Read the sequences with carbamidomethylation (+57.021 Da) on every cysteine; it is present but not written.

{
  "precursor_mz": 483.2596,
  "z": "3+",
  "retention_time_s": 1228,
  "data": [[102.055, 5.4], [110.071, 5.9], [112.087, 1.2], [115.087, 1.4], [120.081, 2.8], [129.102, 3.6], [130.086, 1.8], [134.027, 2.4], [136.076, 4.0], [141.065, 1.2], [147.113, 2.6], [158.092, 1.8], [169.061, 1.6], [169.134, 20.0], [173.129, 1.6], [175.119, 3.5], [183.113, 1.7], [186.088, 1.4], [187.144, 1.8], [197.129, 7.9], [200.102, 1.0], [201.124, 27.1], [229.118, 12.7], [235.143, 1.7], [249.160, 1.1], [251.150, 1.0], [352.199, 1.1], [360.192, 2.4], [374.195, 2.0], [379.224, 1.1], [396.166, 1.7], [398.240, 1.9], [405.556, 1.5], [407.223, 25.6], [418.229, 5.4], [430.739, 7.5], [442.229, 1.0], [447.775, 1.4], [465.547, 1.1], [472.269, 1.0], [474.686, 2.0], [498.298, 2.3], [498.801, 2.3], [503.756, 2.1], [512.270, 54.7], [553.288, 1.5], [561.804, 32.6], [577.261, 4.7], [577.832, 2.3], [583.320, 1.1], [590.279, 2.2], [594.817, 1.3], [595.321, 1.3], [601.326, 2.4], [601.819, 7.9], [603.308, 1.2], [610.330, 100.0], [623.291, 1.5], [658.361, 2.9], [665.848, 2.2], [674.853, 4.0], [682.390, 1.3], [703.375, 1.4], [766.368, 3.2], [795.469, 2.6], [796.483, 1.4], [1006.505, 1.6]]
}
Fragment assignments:
y1+ +R 175.119
y8++ 374.195
y9++ +L 430.739
y10++ +Y 512.270
y11++ +V 561.804
y12++ +P 610.330
y12+++ 407.223
y13++ +E 674.853
b2+ +VE 229.118
y1-NH3+ 158.092
y10-NH3+ 1006.505
y10-NH3++ 503.756
y11-NH3++ 553.288
y12-H2O++ 601.326
y12-NH3++ 601.819
y13-H2O++ 665.848
a2+ 201.124
internal-PV-CO 169.134
internal-PV 197.129
internal-PVY 360.192
Imm-E 102.055
Imm-R-NH3 112.087
Imm-Y 136.076
Interpretation: VEPVYLR(me)GGGGSSR, probability 99%
Calculated mass: 1446.7579 Da
Backbone bonds with an ion: 7 of 13
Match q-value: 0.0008
Protein: Putative RNA-binding protein 15B (RBM15B, Q8NDT2)
Position in protein: 214-227
Order not shown by the fragments: R7-S13

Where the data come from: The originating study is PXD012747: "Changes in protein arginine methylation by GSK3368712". This one is from Homo sapiens. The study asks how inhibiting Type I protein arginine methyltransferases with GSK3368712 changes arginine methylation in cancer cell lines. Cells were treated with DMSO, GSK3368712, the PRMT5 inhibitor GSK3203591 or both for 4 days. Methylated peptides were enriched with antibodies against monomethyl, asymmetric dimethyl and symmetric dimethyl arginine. Urea lysis, reduction, alkylation, trypsin digestion, C18 desalting; immunoaffinity enrichment (MethylScan) with mono-methyl, asymmetric and symmetric dimethyl arginine motif antibodies; STAGE tip cleanup, secondary trypsin digest; label-free LC-MS/MS on Orbitrap Fusion Lumos. The digestion used trypsin. Acquired with HCD fragmentation.